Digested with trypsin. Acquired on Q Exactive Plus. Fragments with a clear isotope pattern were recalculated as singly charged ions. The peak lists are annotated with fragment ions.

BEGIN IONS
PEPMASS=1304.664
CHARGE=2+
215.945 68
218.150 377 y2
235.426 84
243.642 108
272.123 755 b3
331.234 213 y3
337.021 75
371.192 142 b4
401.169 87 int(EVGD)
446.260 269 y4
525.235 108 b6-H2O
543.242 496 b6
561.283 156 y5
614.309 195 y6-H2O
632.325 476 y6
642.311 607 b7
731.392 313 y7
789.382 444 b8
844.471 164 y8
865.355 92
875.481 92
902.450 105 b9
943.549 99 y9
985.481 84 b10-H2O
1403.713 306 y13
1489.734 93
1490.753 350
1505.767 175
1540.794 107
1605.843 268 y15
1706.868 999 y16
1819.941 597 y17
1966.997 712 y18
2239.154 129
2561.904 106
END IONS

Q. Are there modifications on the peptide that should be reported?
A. Yes, record carbamidomethylation on C14.

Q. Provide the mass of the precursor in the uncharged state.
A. The expression (m/z − 1.00728) × 2 evaluates to 2607.313 Da.

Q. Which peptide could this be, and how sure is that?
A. AAEVGDVFITTTGC[+57.0215]KDVIVADDIAK
Reliability: near certain, 99%

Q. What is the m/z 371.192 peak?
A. The annotation at m/z 371.192 is b4, which stands for the first 4 residues (AAEV), charge 1+.

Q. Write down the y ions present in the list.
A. y2, y3, y4, y5, y6, y7, y8, y9, y13, y15, y16, y17 and y18.